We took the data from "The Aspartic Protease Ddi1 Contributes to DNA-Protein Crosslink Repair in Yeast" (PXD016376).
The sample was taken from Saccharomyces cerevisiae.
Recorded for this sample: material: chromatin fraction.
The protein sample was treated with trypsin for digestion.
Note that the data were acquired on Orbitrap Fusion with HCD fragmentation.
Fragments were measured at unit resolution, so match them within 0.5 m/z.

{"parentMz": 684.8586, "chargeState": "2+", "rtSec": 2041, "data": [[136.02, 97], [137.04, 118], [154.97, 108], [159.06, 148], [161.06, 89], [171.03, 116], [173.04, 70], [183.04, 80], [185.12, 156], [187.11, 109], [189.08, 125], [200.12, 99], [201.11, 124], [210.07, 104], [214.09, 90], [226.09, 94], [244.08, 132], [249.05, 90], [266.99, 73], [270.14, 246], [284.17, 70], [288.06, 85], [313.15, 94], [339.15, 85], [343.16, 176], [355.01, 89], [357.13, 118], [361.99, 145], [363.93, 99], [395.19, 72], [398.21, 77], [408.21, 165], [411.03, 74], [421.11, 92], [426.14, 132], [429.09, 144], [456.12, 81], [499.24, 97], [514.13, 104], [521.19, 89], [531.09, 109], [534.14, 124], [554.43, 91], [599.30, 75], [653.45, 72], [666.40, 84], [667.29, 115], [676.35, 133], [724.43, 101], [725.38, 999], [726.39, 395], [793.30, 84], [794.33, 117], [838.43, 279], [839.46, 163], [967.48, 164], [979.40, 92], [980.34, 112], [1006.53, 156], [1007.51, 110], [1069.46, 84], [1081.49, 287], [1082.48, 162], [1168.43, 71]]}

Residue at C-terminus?
K (lysine).

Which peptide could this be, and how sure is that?
STVNEIPESVASK[Label:13C(6)15N(2)] (99%)

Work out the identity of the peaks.
- 725.38: y_7
- 726.39: y_7 M+1
- 1081.49: y_10
- 838.43: y_8
- 270.14: b_3-H2O
- 967.48: y_9
- 839.46: y_8 M+1
- 1082.48: y_10 M+1
- 189.08: b_2
- 137.04: y_1-H2O
- 171.03: b_2-H2O
- 531.09: b_5
- 154.97: y_1
- 514.13: b_5-NH3
- 499.24: y_5
- 313.15: y_3
- 161.06: a_2
- 288.06: b_3
- 395.19: y_4-NH3

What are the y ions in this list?
y1, y3, y5, y7, y8, y9 and y10.